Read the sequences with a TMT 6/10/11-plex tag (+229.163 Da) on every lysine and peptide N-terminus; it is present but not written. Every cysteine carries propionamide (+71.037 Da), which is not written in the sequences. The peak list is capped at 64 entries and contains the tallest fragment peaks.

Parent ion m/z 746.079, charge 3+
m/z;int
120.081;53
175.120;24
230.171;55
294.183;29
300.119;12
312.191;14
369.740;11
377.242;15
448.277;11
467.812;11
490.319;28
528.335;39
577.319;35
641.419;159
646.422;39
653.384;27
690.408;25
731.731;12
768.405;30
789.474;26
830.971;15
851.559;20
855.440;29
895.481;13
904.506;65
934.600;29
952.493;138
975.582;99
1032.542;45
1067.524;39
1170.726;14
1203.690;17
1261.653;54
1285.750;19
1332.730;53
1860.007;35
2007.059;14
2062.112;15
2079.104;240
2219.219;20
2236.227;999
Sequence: FAELVDELDLTDKNR (confidence 0.99)
Formula: C93[13C]8H164N22[15N]2O32
Cleavages seen: 10 of 14
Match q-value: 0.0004
Protein's organism: Mus musculus
Order taken from the database: L8-D9, L10-D12, K13-N14
Explained peaks:
m/z 2236.23: prec
m/z 975.58: y6
m/z 904.51: b6
m/z 230.17: tag ion
m/z 1261.65: b9
m/z 1332.73: y9
m/z 120.08: imm F
m/z 646.42: y3
m/z 1860.01: y14
m/z 577.32: b3
m/z 789.47: b5
m/z 690.41: b4
m/z 175.12: y1
m/z 1203.69: y8
m/z 377.24: b1
m/z 2062.11: b14
m/z 448.28: b2

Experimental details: Source species: Mus musculus. Myelin purified from brain by sucrose gradient; acetone precipitation, DTT reduction, acrylamide alkylation, trypsin digestion, TMTsixplex labelling, OFFGEL fractionation (12 fractions), StageTip desalting; Easy-nLC C18 60 min gradient, Orbitrap Velos HCD top10. Sample details: material: brain myelin; mixed conditions: wild type and FA2H knockout at 6, 13 and 17 months. Digestion was done with trypsin. Measurements were performed with LTQ Orbitrap Velos as the instrument. Charge deconvolution was applied to those fragments whose charge was readable.